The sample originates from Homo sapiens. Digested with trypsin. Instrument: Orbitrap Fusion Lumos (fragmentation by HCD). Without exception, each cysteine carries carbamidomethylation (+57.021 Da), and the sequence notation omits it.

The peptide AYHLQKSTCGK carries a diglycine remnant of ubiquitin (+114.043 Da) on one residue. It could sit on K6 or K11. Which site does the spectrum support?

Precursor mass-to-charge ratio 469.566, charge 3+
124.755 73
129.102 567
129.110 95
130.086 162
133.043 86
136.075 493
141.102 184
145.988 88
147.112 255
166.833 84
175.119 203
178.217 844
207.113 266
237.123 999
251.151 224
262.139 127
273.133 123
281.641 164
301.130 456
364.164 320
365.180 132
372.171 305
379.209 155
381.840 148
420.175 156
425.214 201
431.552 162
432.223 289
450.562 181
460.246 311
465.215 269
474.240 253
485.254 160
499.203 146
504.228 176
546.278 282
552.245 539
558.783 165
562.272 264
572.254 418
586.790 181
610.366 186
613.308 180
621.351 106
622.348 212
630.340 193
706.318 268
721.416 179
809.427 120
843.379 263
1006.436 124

AYHLQK[+114.0429]STCGK, with K6 as the site. Looking at y3 at 364.164, y4 at 465.215 and y5 at 552.245, the match is with K6, not with K11.

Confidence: near certain
Ions assigned: 129.102 is y1-H2O | 130.086 is y1-NH3 | 133.043 is immonium C(cam) | 136.075 is immonium Y | 147.112 is y1 | 207.113 is a2 | 364.164 is y3 | 372.171 is b3 | 379.209 is internal HLQ | 465.215 is y4 | 485.254 is b4 | 552.245 is y5 | 586.790 is y9 2+ | 613.308 is b5 | 621.351 is internal HLQK[+114.0429]